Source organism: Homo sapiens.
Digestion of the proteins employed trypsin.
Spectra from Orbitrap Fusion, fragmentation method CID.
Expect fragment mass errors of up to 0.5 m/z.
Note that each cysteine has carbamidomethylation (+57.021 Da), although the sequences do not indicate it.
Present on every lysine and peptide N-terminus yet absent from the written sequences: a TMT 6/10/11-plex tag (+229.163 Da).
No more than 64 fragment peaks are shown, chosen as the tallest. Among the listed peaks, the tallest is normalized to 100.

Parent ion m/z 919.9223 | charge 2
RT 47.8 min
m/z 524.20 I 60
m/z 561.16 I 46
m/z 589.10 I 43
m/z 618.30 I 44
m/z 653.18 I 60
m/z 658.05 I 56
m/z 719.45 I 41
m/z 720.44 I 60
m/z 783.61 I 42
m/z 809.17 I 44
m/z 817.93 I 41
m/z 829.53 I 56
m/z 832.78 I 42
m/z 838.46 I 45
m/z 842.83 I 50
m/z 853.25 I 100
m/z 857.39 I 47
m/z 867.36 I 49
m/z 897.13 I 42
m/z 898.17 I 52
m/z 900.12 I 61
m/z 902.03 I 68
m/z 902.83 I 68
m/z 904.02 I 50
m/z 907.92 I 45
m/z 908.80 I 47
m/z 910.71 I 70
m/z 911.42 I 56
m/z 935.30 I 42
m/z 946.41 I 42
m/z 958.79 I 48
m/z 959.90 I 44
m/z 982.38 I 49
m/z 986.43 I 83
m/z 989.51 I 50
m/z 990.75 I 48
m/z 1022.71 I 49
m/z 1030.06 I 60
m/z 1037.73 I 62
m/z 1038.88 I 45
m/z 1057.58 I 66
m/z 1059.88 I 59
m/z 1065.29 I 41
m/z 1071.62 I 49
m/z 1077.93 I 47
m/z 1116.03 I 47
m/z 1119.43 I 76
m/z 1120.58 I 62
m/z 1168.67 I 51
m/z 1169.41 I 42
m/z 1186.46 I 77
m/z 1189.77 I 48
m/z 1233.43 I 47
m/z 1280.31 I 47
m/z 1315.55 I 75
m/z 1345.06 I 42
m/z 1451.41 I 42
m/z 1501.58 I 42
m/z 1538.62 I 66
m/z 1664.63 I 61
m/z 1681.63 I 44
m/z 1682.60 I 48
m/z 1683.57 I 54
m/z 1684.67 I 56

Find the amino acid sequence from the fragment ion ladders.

Precursor m/z 919.9223, charge 2+, neutral mass 1837.830 Da.

y series, reading in from the C-terminus, initial value water plus a proton (19.018):
y? 524.20: +505.18 = an unread stretch
y? 653.18: +128.98 = E
y? 853.25: +200.07 = perhaps A + E, or L/I + S, or T + V (order unknown)
y? 982.38: +129.13 = E
y? 1119.43: +137.05 = H
y? 1451.41: +331.98 = an unread stretch
y? 1538.62: +87.21 = S
MH+ - last y ion: 300.22 = A with the terminal +229.16

b series, N-terminal residue first, counted from a proton (1.007):
b? 720.44: +719.43 = an unread stretch
b? 857.39: +136.95 = H
b? 986.43: +129.04 = E
b? 1186.46: +200.03 = perhaps A + E, or L/I + S, or T + V (order unknown)
b? 1315.55: +129.09 = E
b? 1501.58: +186.03 = W
b? 1664.63: +163.05 = Y
Between the last b ion and the whole peptide (MH+ - H2O): 156.20 = R

Partial sequence: AS<331.98>HE<200.03>EWYR.

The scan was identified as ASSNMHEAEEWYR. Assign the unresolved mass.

SNM accounts for the 331.98 gap (calc. 332.115).
AE accounts for the 200.03 gap (calc. 200.080).
Total: 1837.826 Da calculated, 1837.830 Da from the precursor.

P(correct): 0.99
Ions assigned: 524.20 (y3) | 653.18 (y4) | 720.44 (b5) | 853.25 (y6) | 857.39 (b6) | 910.71 (precursor-H2O++) | 982.38 (y7) | 986.43 (b7) | 1119.43 (y8) | 1120.58 (y8 isotope) | 1186.46 (b9) | 1315.55 (b10) | 1451.41 (y11) | 1501.58 (b11) | 1538.62 (y12) | 1664.63 (b12)